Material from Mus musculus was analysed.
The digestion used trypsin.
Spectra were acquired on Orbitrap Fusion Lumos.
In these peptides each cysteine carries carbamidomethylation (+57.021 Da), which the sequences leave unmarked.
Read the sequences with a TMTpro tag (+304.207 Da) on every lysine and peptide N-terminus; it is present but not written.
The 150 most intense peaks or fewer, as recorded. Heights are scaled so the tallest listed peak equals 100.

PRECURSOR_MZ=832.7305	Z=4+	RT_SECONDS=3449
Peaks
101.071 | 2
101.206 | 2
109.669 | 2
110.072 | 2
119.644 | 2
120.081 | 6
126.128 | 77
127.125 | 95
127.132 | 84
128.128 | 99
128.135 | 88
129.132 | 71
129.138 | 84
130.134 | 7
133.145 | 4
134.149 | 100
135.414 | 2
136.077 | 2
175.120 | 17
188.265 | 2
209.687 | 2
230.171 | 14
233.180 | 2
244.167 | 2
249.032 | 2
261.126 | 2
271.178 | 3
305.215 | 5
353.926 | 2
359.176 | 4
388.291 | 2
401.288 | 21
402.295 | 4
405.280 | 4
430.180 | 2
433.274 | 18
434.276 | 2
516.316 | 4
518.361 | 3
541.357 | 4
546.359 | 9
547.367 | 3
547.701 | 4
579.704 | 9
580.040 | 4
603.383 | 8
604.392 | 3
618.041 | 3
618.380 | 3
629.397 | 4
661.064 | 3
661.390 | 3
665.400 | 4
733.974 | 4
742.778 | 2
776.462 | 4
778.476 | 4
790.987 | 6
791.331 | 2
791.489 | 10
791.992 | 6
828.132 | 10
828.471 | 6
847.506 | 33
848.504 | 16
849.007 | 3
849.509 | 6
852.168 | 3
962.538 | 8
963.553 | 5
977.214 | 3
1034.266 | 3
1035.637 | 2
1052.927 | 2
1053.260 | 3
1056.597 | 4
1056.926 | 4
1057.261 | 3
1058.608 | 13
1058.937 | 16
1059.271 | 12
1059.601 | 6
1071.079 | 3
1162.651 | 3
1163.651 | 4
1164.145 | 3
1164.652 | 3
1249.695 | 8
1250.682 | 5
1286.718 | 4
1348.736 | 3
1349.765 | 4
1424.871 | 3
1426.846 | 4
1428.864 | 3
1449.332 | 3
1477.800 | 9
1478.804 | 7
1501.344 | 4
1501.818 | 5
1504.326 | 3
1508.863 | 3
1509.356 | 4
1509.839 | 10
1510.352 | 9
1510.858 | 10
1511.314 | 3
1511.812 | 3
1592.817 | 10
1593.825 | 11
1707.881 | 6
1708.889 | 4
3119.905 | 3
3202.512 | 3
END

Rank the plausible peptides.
{"QLGPGKKNDEVSSLDAFLDLIR": "90%"}

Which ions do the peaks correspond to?
y1 175.120
y3 401.288
y4 516.316
y5 629.397
y6 776.462
y7 847.506
y8 962.538
y10 1162.651
y11 1249.695
y12 1348.736
y13 1477.800
y14 1592.817
b1 433.274
b2 546.359
b3 603.383
b7+++ 541.357
y2-NH3 271.178
y9-NH3 1058.608
a1 405.280
a2 518.361
immonium Q 101.071
immonium F 120.081
intact tag 305.215
reporter 126.128
reporter 127.125
reporter 127.132
reporter 128.128
reporter 128.135
reporter 129.132
reporter 129.138
reporter 130.134
reporter 133.145
reporter 134.149
y3 13C 402.295
b1 13C 434.276
b2 13C 547.367
b3 13C 604.392
y7 13C 848.504
y7 13C2 849.509
y10 13C 1163.651
y10 13C2 1164.652
y13 13C 1478.804
y14 13C 1593.825